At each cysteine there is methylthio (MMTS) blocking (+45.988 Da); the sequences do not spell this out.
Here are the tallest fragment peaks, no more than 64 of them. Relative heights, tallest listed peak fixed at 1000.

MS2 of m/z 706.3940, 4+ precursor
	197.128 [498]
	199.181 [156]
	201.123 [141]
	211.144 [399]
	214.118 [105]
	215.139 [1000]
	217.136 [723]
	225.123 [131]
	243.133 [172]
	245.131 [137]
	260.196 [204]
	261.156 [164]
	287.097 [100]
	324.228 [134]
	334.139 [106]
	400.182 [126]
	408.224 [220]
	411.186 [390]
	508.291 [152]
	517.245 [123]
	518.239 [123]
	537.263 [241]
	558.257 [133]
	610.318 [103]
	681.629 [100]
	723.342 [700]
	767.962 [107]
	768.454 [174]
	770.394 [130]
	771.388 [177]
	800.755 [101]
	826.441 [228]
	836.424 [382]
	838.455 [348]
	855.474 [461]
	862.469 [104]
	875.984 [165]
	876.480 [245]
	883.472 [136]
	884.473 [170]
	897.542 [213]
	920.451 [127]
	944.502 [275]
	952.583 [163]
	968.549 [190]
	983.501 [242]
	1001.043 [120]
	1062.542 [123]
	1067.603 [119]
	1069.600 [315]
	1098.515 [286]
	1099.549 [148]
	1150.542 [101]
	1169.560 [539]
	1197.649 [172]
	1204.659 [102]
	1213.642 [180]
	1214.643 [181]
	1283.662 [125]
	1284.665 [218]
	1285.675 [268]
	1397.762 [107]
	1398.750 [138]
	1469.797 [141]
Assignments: 260.196 = y2+ +IK | 952.583 = y8+ | 1067.603 = y9+ +D | 1204.659 = y10+ +H | 826.441 = y14++ | 875.984 = y15++ +V | 944.502 = y16++ +H | 1001.043 = y17++ +I | 800.755 = y21+++ | 838.455 = y22+++ +L | 681.629 = y24++++ +PI | 197.128 = b2+ +VP | 876.480 = y15++ M+1
Peptide matches:
1. VPILGNDIIHVGYNIHDHLVETIIK (prob. 90%)
Calculated monoisotopic mass: 2821.5490 Da
Protein: Pentafunctional AROM polypeptide (ARO1, P08566)
Protein positions: 7-31
Neutral mass: 2821.547 Da

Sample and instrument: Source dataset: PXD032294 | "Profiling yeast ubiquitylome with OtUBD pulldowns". Taxonomy: Saccharomyces cerevisiae. Recorded for this sample: material: whole cell lysate, affinity pulldown eluate; medium: YPD; time: mid-exponential phase. Proteolysis: trypsin. Recorded on Q Exactive.